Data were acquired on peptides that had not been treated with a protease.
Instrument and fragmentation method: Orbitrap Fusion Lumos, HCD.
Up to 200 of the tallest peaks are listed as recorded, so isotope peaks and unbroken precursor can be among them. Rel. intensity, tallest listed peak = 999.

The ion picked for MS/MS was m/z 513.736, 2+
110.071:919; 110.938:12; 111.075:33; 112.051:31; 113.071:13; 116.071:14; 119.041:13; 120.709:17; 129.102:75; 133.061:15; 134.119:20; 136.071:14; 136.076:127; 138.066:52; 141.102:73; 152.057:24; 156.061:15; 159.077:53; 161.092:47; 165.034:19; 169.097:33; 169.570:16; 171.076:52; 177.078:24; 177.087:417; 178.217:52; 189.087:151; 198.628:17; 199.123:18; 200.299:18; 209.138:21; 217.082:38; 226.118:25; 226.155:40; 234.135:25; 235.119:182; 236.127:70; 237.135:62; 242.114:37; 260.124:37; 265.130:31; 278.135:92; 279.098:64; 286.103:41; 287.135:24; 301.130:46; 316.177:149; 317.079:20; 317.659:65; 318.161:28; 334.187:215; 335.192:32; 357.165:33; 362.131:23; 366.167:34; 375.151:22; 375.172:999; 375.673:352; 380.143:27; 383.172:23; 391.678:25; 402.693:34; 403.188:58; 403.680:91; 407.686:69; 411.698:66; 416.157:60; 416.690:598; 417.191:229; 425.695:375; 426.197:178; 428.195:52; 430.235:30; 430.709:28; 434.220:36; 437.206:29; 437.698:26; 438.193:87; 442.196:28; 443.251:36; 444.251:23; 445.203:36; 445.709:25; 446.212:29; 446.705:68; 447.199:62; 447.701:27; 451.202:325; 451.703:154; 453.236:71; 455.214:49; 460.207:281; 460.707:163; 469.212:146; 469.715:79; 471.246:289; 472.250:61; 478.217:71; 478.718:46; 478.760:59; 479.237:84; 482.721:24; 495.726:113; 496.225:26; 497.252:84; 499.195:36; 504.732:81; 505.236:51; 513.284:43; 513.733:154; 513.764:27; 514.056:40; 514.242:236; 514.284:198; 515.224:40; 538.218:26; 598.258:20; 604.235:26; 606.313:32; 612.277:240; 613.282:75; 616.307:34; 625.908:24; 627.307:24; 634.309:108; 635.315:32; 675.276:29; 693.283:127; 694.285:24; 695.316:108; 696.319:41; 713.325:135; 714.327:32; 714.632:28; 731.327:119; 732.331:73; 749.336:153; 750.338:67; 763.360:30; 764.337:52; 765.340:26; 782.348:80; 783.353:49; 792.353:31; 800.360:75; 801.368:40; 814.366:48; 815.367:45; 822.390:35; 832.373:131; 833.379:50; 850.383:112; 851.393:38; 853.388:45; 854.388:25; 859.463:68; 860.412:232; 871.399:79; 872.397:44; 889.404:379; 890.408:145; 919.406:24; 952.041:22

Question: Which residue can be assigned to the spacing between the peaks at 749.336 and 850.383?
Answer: The residue matching the gap of 101.047 is threonine (T), residue mass 101.048.

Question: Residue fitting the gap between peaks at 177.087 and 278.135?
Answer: The gap is 101.048, which matches threonine (T), residue mass 101.048.

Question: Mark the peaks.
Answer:
* 177.087 = y2 +SA
* 278.135 = y3 +T
* 693.283 = y6 +HYD
* 792.353 = y7 +V
* 889.404 = y8 +P
* 445.203 = y8 2+
* 235.119 = b2 +HP
* 334.187 = b3 +V
* 471.246 = b4 +H
* 236.127 = b4 2+
* 634.309 = b5 +Y
* 317.659 = b5 2+
* 749.336 = b6 +D
* 375.172 = b6 2+
* 850.383 = b7 +T
* 425.695 = b7 2+
* 469.212 = b8 2+ +S
* 159.077 = y2-H2O
* 260.124 = y3-H2O
* 375.151 = y4-H2O
* 538.218 = y5-H2O
* 675.276 = y6-H2O
* 871.399 = y8-H2O
* 316.177 = b3-H2O
* 453.236 = b4-H2O
* 731.327 = b6-H2O
* 366.167 = b6-H2O 2+
* 832.373 = b7-H2O
* 416.690 = b7-H2O 2+
* 919.406 = b8-H2O
* 460.207 = b8-H2O 2+
* 443.251 = a4
* 606.313 = a5
* 822.390 = a7
* 504.732 = precursor-H2O 2+
* 513.733 = precursor 2+
* 161.092 = int(TS-CO)
* 171.076 = int(TS-H2O)
* 189.087 = int(TS)
* 209.138 = int(VH-CO)
* 217.082 = int(DT)
* 237.135 = int(VH)
* 279.098 = int(YD)
* 301.130 = int(HY)
* 380.143 = int(YDT)
* 416.157 = int(HYD)
* 497.252 = int(PVHY)
* 515.224 = int(VHYD)
* 612.277 = int(PVHYD)
* 713.325 = int(PVHYDT)
* 110.071 = immonium H
* 136.076 = immonium Y
* 111.075 = immonium H M+1
* 318.161 = b5 2+ M+1
* 335.192 = b3 M+1
* 375.673 = b6 2+ M+1
* 417.191 = b7-H2O 2+ M+1
* 426.197 = b7 2+ M+1
* 445.709 = y8 2+ M+1
* 460.707 = b8-H2O 2+ M+1
* 469.715 = b8 2+ M+1
* 472.250 = b4 M+1
* 505.236 = precursor-H2O 2+ M+1
* 613.282 = int(PVHYD) M+1
* 635.315 = b5 M+1
* 694.285 = y6 M+1
* 714.327 = int(PVHYDT) M+1
* 732.331 = b6-H2O M+1
* 750.338 = b6 M+1
* 833.379 = b7-H2O M+1
* 851.393 = b7 M+1
* 872.397 = y8-H2O M+1
* 890.408 = y8 M+1

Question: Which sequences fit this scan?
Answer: HPVHYDTSA
Probability: 99%
Lower-ranked matches: nothing close

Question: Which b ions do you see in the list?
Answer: b2, b3, b4, b5, b6, b7 and b8.

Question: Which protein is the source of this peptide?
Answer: TBC1 domain family member 8 (TBC1D8, O95759), residues 398 to 406.

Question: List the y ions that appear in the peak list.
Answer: y2, y3, y6, y7 and y8.

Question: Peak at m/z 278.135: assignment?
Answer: m/z 278.135 is y3: the last 3 residues (TSA), charge 1+.